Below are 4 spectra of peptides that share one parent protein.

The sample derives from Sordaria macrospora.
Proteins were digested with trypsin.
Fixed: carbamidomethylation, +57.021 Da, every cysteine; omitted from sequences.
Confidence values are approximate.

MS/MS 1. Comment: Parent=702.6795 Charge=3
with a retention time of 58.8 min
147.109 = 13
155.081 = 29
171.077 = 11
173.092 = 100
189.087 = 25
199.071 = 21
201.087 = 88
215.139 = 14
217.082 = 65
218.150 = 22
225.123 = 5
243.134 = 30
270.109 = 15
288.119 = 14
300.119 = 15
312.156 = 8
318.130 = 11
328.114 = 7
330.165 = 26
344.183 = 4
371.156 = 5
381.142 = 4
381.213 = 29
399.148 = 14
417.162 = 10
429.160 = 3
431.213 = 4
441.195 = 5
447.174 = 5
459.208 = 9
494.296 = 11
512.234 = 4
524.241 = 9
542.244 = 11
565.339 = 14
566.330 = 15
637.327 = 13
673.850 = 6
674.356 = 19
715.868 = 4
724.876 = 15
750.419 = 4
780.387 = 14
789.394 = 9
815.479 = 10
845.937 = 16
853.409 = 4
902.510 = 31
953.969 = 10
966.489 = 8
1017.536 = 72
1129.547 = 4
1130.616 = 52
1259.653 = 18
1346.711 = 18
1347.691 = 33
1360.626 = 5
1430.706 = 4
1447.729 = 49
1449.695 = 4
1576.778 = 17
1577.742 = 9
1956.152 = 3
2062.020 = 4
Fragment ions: {"y2": 218.150, "y3": 381.213, "y4": 494.296, "y5": 565.339, "y7": 815.479, "y8": 902.510, "y9": 1017.536, "y10": 1130.616, "y11": 1259.653, "y12 2+": 673.850, "y13": 1447.729, "y14": 1576.778, "b2": 201.087, "b3": 288.119, "b4": 417.162, "y13-NH3": 1430.706, "y13-NH3 2+": 715.868, "y14-NH3 2+": 780.387, "b3-H2O": 270.109, "b4-H2O": 399.148, "b5-H2O": 512.234, "a2": 173.092, "int. TS-H2O": 171.077, "int. TS": 189.087, "int. ES-H2O": 199.071, "int. EL-CO": 215.139, "int. ES": 217.082, "int. EL-H2O": 225.123, "int. EL": 243.134, "int. ETS-H2O": 300.119, "int. SEL-H2O": 312.156, "int. ETS": 318.130, "int. SEL": 330.165, "int. LET": 344.183, "int. LETS": 431.213, "int. ETSE": 447.174, "int. ESEL": 459.208}
Sequence: AESELETSEIDSLHALYAK (0.99)

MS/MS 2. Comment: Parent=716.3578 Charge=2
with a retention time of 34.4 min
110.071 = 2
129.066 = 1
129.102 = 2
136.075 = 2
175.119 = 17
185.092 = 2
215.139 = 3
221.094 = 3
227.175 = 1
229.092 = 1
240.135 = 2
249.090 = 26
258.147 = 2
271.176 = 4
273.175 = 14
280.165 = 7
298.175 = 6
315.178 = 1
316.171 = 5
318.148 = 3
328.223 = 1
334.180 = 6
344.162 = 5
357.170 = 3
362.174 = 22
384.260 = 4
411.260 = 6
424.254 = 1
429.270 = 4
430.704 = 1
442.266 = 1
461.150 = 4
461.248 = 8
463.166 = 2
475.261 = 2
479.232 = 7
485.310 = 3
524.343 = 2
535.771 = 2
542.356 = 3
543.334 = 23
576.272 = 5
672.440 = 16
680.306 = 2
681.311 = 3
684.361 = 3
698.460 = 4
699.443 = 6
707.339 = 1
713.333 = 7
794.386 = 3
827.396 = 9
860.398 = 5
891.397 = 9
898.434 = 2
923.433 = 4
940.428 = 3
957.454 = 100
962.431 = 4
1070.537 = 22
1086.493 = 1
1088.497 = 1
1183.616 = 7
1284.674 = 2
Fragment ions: {"y1": 175.119, "y4": 461.248, "y5": 576.272, "y6": 713.333, "y6 2+": 357.170, "y7": 860.398, "y7 2+": 430.704, "y8": 957.454, "y8 2+": 479.232, "y9": 1070.537, "y9 2+": 535.771, "y10": 1183.616, "y11": 1284.674, "b2": 249.090, "b3": 362.174, "b4": 475.261, "y8-NH3": 940.428, "b2-CH4SO": 185.092, "b3-CH4SO": 298.175, "b3-H2O": 344.162, "b4-CH4SO": 411.260, "a2": 221.094, "a3": 334.180, "parent-CH4SO 2+": 684.361, "int. TI": 215.139, "int. IL": 227.175, "int. TIL": 328.223, "Imm-H": 110.071}
Sequence: M(ox)TILPFHDNTAR (0.99)
Likely also present: VGTVLAPGGGATEM(ox)R, 2+, precursor 716.36. Ions: b3 258.147, y6 680.306, y9 891.397, y10 962.431

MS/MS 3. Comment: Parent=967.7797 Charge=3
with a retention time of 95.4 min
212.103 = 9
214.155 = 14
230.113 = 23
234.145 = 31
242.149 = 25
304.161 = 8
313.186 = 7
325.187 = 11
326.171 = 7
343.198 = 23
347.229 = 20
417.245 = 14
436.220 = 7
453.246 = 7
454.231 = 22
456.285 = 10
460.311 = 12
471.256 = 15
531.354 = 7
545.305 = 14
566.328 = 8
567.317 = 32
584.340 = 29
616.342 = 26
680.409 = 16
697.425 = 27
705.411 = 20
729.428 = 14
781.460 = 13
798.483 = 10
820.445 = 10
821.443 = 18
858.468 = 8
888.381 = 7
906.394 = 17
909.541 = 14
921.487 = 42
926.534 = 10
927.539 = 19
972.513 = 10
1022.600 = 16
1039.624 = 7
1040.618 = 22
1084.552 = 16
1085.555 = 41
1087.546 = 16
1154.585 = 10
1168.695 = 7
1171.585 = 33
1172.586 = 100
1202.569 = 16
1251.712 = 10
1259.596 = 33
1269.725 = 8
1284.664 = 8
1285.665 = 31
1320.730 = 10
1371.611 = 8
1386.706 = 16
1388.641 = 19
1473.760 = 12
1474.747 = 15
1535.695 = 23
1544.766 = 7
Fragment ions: {"y2": 304.161, "y3": 417.245, "y4": 545.305, "y5": 616.342, "y6": 729.428, "y7": 858.468, "y8": 972.513, "y9": 1087.546, "y10": 1202.569, "y11": 1259.596, "y12": 1388.641, "y13": 1535.695, "b3": 313.186, "b7": 906.394, "y12-NH3": 1371.611, "b7-H2O": 888.381}
Sequence: QAIWDEYPSLYFEGDDNELAQLER (0.99)
Likely also present: QLTQILTQLQTSASTLSYTDSSALLSK, 3+, precursor 966.85. Ions: y2 234.145, b2 242.149, b3 343.198, y3 347.229, y4 460.311, b4 471.256, y5 531.354, b5 584.340, b6 697.425, y7 705.411, y8 820.445, y9 921.487, b8 926.534, y10 1084.552, y11 1171.585, y12 1284.664

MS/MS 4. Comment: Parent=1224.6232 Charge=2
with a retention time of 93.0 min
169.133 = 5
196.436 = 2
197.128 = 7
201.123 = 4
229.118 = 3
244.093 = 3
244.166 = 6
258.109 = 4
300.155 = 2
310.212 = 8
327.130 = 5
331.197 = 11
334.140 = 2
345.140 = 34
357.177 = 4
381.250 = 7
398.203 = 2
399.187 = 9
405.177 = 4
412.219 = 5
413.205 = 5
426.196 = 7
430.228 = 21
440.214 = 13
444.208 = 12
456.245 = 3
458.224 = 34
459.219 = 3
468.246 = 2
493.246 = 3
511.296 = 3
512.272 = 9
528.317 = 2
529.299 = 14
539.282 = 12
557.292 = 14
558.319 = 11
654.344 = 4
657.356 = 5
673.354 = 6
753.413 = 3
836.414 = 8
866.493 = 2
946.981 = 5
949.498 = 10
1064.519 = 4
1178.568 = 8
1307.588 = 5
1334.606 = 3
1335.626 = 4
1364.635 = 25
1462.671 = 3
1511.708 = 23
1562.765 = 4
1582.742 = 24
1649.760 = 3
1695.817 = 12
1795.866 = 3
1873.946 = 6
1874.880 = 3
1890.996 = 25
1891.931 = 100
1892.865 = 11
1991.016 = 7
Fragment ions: {"y2": 244.166, "y3": 331.197, "y5": 558.319, "y6": 673.354, "y7": 836.414, "y8": 949.498, "y9": 1064.519, "y10": 1178.568, "y12": 1364.635, "y13": 1511.708, "y14": 1582.742, "y15": 1695.817, "y17": 1891.931, "y18": 1991.016, "b4": 345.140, "b5": 458.224, "b6": 557.292, "b7": 654.344, "b8": 753.413, "b9": 866.493, "y17-H2O": 1873.946, "b4-H2O": 327.130, "b5-H2O": 440.214, "b6-H2O": 539.282, "a5": 430.228, "a6": 529.299, "int. VP-CO": 169.133, "int. VP": 197.128, "int. DI-CO": 201.123, "int. DI": 229.118, "int. EN": 244.093, "int. ADI": 300.155, "int. IVP": 310.212, "int. FGE": 334.140, "int. GADI": 357.177, "int. PVLA": 381.250, "int. AFGE": 405.177, "int. QVSP": 412.219, "int. PVLAF": 528.317}
Sequence: TGADIVPVLAFGENDLYDQVSPK (0.99)

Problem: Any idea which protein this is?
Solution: diacylglycerol O-acyltransferase (SMACR_04324, A0A8S9A6D7).

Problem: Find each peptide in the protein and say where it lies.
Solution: MTILPFHDNTAR (213-224), QAIWDEYPSLYFEGDDNELAQLER (239-262), TGADIVPVLAFGENDLYDQVSPK (490-512), AESELETSEIDSLHALYAK (568-586).

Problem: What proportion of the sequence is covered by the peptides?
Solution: In residues: 78 of 611, or 13%.